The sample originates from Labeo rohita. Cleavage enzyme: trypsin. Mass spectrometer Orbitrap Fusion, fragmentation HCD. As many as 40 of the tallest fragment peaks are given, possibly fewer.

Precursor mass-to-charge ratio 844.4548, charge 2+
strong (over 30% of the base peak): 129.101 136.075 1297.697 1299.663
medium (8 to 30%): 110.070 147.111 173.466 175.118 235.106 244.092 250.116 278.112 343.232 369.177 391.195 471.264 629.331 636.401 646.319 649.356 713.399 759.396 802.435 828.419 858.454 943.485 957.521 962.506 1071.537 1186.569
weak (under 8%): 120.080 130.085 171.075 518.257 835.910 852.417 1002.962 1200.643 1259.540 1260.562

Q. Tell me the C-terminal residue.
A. That is lysine (K).

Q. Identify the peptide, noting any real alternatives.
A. DFKPGSVVVLQGGEQK
How sure: 0.99

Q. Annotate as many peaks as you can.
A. imm(F) at 120.080; y1-H2O at 129.101; y1-NH3 at 130.085; y1 at 147.111; a2 at 235.106; internal GGE at 244.092; b3 at 391.195; y5 at 518.257; y6 at 646.319; y13++ at 649.356; y14++ at 713.399; y7 at 759.396; y8 at 858.454; y9 at 957.521; y12 at 1200.643; y13 at 1297.697
Probable second peptide in the scan: NYILDQTNVSAPAQR [z=2] - y1 at 175.118; b2 at 278.112; y4 at 471.264; y6 at 629.331; y9 at 943.485; y11 at 1186.569